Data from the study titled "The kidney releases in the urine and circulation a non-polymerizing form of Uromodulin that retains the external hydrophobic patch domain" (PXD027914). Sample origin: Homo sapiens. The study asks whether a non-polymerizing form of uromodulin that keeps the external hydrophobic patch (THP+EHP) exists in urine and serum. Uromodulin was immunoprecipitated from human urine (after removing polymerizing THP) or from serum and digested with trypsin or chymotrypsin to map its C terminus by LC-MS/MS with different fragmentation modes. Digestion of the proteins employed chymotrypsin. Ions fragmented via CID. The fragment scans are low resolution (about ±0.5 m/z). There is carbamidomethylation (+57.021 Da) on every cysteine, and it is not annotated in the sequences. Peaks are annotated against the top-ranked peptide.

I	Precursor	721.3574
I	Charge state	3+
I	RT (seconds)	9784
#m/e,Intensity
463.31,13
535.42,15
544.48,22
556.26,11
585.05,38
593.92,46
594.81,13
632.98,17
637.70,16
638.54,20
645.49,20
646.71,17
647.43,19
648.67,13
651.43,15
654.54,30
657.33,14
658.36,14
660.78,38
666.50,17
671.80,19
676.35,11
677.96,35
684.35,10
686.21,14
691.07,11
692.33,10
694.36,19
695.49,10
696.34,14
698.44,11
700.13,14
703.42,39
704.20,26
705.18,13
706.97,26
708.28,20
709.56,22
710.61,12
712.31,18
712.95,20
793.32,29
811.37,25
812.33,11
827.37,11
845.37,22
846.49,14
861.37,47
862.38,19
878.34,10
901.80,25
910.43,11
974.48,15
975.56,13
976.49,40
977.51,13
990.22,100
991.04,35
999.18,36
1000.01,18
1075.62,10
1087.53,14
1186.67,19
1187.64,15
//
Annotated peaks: 463.31 y4; 544.48 b10++; 556.26 b5-H2O; 585.05 b11-H2O++; 593.92 b11++; 651.43 b12++; 700.13 b13++; 827.37 b8-H2O; 845.37 b8; 846.49 b8 isotope; 861.37 y8; 862.38 y8 isotope; 974.48 b9; 976.49 y9; 977.51 y9 isotope; 990.22 b19-H2O++; 999.18 b19++; 1075.62 y10; 1087.53 b10; 1186.67 b11; 1187.64 b11 isotope
Suggested sequence: EFPTVATVEIVDPGDEPTVF, 0.90
Chemical formula: C99H148N20O34 | Error: +1.7 ppm | Source protein: FRAS1-related extracellular matrix protein 2 (FREM2, Q5SZK8) | Location: 1866-1885 | Species: Homo sapiens | Precursor neutral mass: 2161.050 Da | Order not shown by the fragments: E1-V8, G14-E16, P17-V19